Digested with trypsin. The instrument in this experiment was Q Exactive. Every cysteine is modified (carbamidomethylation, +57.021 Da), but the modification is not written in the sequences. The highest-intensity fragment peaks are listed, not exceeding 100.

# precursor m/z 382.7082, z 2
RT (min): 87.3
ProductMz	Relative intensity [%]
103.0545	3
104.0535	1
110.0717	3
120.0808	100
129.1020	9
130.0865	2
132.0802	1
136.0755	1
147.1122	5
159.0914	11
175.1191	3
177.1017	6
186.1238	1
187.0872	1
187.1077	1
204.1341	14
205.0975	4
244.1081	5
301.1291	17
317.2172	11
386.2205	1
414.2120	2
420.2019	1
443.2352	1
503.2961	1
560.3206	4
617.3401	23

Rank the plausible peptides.
FGGWLGK (prob. 99%)

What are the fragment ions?
immonium F at 120.0808 | y1-H2O at 129.1020 | y1-NH3 at 130.0865 | y1 at 147.1122 | immonium W at 159.0914 | a2 at 177.1017 | y2-H2O at 186.1238 | b2-H2O at 187.0872 | y2-NH3 at 187.1077 | y2 at 204.1341 | b2 at 205.0975 | b3-H2O at 244.1081 | internal GGW at 301.1291 | y3 at 317.2172 | internal GGWL at 414.2120 | y4 at 503.2961 | y5 at 560.3206 | y6 at 617.3401

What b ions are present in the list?
b2.

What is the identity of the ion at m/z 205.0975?
The peak at m/z 205.0975 is the ion b2, which here means the first 2 residues (FG), charge 1+.